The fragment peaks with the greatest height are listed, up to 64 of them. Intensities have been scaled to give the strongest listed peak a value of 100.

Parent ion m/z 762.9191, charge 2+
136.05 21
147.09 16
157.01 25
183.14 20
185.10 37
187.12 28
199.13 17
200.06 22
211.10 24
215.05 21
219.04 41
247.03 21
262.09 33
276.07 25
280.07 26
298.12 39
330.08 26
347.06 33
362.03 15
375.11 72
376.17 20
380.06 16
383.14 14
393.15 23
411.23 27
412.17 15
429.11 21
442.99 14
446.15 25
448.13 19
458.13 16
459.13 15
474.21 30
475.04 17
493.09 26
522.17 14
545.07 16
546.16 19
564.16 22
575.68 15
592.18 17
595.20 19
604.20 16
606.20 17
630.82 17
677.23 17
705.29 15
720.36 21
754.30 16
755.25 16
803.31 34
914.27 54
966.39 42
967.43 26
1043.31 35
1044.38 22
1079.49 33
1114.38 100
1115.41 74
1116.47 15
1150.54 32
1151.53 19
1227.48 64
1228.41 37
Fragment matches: 147.09 (y1); 262.09 (y2); 474.21 (y4); 803.31 (y7); 966.39 (y8); 1079.49 (y9); 1150.54 (y10); 247.03 (b2); 446.15 (b4); 429.11 (b4-NH3); 705.29 (b6-NH3); 219.04 (a2); 347.06 (a3); 375.11 (y3 or b3); 136.05 (imm Y); 967.43 (y8 isotope); 1151.53 (y10 isotope)
Likeliest peptide: VFQAIYSEIVLDK
Confidence: 0.99
Other contenders: -
Mods: none
Calculated monoisotopic mass: 1523.8235 Da
Explained intensity: 30%
Bond coverage: 8 of 12
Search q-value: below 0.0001
Source protein: histidine kinase (Tery_3575, Q10YL5)
Protein positions: 28-40
Taxon: Trichodesmium erythraeum
Residues whose order the peaks leave open: V1-F2, S7-I9, V10-L11

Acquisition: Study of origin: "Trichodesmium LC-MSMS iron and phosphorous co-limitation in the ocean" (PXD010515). The specimen is from Trichodesmium erythraeum IMS101. Sample details: strain: IMS101. enzyme=trypsin. Spectrometer: Orbitrap Fusion. Fragment m/z values are accurate only to about 0.5.